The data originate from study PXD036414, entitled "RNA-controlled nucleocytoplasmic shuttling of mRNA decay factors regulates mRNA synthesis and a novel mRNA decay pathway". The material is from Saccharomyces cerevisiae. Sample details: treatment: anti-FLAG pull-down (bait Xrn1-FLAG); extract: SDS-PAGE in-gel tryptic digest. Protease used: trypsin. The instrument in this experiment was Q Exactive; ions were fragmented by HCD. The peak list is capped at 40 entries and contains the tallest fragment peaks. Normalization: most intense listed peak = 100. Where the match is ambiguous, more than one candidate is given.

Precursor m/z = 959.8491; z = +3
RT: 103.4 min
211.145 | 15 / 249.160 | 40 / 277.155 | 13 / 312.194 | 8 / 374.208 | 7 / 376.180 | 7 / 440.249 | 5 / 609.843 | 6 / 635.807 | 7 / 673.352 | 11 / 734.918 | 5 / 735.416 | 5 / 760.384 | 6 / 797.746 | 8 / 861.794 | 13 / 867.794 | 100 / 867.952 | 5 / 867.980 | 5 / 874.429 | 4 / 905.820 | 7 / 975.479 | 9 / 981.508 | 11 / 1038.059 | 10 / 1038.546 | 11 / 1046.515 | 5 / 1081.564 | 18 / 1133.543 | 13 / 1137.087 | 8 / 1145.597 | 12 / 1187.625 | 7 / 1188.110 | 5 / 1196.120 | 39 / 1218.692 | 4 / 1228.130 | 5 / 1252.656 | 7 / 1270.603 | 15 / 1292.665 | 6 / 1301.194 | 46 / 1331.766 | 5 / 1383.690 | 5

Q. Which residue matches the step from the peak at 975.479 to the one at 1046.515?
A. Measured gap 71.036 versus residue mass 71.037: a match to alanine (A).

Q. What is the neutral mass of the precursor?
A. Mass (neutral) 2876.525 Da, computed as (m/z − 1.00728) × 3.

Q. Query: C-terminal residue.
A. Lysine, i.e. K.

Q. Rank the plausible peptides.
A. YLPITQSLNITHLIHSATNSPSINDK
Confidence: 0.90

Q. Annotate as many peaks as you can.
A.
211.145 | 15 [int LP] / 249.160 | 40 [a(2)] / 277.155 | 13 [b(2)] / 312.194 | 8 [int PIT] / 374.208 | 7 [b(3)] / 376.180 | 7 [y(3)] / 440.249 | 5 [int PITQ] / 609.843 | 6 [unknown] / 635.807 | 7 [y(12)^2] / 673.352 | 11 [y(6)] / 734.918 | 5 [unknown] / 735.416 | 5 [unknown] / 760.384 | 6 [y(7)] / 797.746 | 8 [unknown] / 861.794 | 13 [unknown] / 867.794 | 100 [y(24)^3] / 867.952 | 5 [y(16)^2] / 867.980 | 5 [unknown] / 874.429 | 4 [y(8)] / 905.820 | 7 [unknown] / 975.479 | 9 [y(9)] / 981.508 | 11 [y(18)^2] / 1038.059 | 10 [y(19)^2] / 1038.546 | 11 [unknown] / 1046.515 | 5 [y(10)] / 1081.564 | 18 [y(20)^2] / 1133.543 | 13 [y(11)] / 1137.087 | 8 [y(21)-NH3^2] / 1145.597 | 12 [y(21)^2] / 1187.625 | 7 [unknown] / 1188.110 | 5 [unknown] / 1196.120 | 39 [y(22)^2] / 1218.692 | 4 [unknown] / 1228.130 | 5 [unknown] / 1252.656 | 7 [y(23)^2] / 1270.603 | 15 [y(12)] / 1292.665 | 6 [y(24)-NH3^2] / 1301.194 | 46 [y(24)^2] / 1331.766 | 5 [unknown] / 1383.690 | 5 [y(13)]